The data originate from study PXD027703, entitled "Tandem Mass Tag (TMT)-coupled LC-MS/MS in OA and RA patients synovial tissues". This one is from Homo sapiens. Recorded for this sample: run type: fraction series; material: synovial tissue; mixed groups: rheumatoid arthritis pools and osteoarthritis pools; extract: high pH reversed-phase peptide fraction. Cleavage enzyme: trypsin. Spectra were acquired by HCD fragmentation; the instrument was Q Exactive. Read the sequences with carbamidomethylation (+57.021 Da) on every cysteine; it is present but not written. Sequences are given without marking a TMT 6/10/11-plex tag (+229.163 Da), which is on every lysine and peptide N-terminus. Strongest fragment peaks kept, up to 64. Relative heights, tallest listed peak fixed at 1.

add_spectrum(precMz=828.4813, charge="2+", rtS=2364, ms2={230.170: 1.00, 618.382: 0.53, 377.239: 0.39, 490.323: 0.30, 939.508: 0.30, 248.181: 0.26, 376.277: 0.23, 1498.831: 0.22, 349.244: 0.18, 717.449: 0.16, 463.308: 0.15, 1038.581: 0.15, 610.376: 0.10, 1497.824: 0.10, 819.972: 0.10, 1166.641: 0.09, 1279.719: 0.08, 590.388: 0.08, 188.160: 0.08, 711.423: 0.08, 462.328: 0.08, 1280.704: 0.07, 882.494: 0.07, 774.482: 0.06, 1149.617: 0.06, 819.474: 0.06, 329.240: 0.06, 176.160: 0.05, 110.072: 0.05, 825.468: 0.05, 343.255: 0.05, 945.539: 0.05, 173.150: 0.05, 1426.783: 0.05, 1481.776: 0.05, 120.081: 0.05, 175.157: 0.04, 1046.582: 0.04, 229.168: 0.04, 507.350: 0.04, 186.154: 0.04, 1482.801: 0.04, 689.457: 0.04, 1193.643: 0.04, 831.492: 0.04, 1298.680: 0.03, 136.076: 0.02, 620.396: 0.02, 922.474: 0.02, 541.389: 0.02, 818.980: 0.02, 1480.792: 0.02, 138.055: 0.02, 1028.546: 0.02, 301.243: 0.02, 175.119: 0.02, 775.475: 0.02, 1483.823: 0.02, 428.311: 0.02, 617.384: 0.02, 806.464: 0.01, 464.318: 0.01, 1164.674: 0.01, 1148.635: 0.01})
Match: FLQVGGNTFSK
P(correct): 99%
Chemical formula: C71[13C]8H124N16[15N]2O20 | Calculated mass: 1654.9448 Da | Precursor mass error: +1.9 ppm | Cleavages seen: 10 of 10 | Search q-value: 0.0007 | From protein: Tyrosine-protein kinase HCK (HCK, P08631) | Protein positions: 29-39 | Measured neutral mass: 1654.948 Da
Fragment matches:
376.277: y1
463.308: y2
610.376: y3
711.423: y4
825.468: y5
882.494: y6
939.508: y7
1038.581: y8
1166.641: y9
1279.719: y10
377.239: b1
490.323: b2
618.382: b3
717.449: b4
774.482: b5
831.492: b6
945.539: b7
1046.582: b8
1193.643: b9
922.474: y7-NH3
1148.635: y9-H2O
1149.617: y9-NH3
349.244: a1
462.328: a2
590.388: a3
689.457: a4
819.474: parent-H2O²⁺
819.972: parent-NH3²⁺
120.081: imm(F)
230.170: tag ion